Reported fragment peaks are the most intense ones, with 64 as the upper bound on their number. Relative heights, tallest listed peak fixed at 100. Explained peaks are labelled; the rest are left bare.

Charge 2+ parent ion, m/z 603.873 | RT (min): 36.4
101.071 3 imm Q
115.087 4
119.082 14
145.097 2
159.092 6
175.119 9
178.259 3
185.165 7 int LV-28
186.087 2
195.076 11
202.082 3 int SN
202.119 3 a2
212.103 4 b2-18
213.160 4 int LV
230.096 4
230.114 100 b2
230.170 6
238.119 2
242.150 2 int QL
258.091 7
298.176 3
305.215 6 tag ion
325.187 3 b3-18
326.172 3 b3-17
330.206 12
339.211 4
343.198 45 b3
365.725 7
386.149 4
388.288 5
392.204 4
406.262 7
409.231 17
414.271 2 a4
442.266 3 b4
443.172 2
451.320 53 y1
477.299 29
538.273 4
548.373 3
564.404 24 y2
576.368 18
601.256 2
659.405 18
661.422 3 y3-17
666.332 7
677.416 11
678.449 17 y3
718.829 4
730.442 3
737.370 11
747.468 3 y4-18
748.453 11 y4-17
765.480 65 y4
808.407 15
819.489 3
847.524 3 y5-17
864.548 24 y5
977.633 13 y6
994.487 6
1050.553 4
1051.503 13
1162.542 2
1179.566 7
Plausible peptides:
#1 TQLVSNLK[TMTpro], probability 0.99
Theoretical neutral mass: 1205.7304 Da; Backbone bonds with an ion: 6 of 7

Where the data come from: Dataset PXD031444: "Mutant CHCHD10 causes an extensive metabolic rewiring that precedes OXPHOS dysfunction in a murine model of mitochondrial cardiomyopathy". In terms of species, the sample is from Mus musculus. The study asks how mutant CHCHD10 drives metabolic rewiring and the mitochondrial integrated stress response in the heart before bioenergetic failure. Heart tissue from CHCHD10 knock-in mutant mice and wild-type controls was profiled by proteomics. Digestion of the proteins employed trypsin. Which instrument and fragmentation? Orbitrap Fusion Lumos and HCD.